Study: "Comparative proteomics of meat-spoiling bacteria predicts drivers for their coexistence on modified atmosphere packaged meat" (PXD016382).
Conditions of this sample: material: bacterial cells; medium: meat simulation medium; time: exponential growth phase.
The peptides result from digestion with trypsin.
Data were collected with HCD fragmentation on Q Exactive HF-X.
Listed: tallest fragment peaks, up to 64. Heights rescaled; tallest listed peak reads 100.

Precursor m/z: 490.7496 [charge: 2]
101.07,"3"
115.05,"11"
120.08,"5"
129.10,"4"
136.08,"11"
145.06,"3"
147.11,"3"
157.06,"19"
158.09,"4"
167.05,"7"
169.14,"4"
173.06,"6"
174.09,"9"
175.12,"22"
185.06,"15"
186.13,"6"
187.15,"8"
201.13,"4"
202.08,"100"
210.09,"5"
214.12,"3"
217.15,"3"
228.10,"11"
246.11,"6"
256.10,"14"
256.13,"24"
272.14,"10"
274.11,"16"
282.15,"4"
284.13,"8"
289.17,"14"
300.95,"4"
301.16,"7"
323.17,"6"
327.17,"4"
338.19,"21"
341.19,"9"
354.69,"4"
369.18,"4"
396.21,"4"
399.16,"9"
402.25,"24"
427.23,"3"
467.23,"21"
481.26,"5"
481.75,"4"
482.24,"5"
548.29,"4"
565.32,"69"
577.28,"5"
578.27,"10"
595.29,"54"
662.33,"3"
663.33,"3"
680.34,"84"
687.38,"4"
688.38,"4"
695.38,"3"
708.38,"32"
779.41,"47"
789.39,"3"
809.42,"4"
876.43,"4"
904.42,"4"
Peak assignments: 175.12 is y(1); 289.17 is y(2); 402.25 is y(3); 565.32 is y(4); 680.34 is y(5); 779.41 is y(6); 202.08 is b(2); 301.16 is b(3); 158.09 is y(1)-NH3; 272.14 is y(2)-NH3; 548.29 is y(4)-NH3; 662.33 is y(5)-H2O; 876.43 is y(7)-NH3; 185.06 is b(2)-NH3; 284.13 is b(3)-NH3; 399.16 is b(4)-NH3; 174.09 is a(2); 186.13 is internal NV-CO; 214.12 is internal NV; 136.08 is imm(Y)
Leading candidate: SNVDYINR (99%)
Modified residues: none
Formula: C41H65N13O15
Theoretical neutral mass: 979.4723 Da
Precursor error: +12.6 ppm
Share of listed intensity explained: 54%
Bonds covered: 6 of 7
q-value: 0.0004
Another precursor seems to contribute: DGTLQEYR, charge 2, m/z 491.24; its peaks: 173.06 is b(2); 274.11 is b(3); 338.19 is y(2); 467.23 is y(3); 595.29 is y(4); 708.38 is y(5); 809.42 is y(6)